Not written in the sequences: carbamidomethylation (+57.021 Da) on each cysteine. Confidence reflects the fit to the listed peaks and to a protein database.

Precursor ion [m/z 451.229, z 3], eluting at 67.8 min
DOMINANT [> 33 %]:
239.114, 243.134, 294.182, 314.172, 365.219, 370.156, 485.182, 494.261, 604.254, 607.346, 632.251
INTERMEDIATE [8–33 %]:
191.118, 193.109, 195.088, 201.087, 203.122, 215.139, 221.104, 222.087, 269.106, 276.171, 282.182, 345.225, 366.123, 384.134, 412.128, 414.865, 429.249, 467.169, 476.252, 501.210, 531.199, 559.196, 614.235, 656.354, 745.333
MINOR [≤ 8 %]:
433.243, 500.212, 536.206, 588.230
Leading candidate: THMDFIIEAFK - 99%
Molecular formula: C63H94N14O17S | Monoisotopic mass: 1350.6642 Da | Matched intensity: 77% | Bond coverage: 8 of 10 | Residues the ladder does not order: T1-H2, F10-K11
Assigned peaks:
294.182 y2
365.219 y3
494.261 y4
607.346 y5
239.114 b2
370.156 b3
485.182 b4
632.251 b5
745.333 b6
276.171 y2-H2O
476.252 y4-H2O
221.104 b2-H2O
467.169 b4-H2O
614.235 b5-H2O
604.254 a5
201.087 EA internal
215.139 IE-CO internal
243.134 IE internal
269.106 HM internal
314.172 IEA internal
384.134 HMD internal
531.199 HMDF internal

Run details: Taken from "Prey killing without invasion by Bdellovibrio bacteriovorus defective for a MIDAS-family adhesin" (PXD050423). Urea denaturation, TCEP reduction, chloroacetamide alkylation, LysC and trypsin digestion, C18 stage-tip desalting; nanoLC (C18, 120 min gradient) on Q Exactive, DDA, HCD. The digesting enzyme was trypsin. For these measurements the instrument was Q Exactive and fragmentation was done by HCD.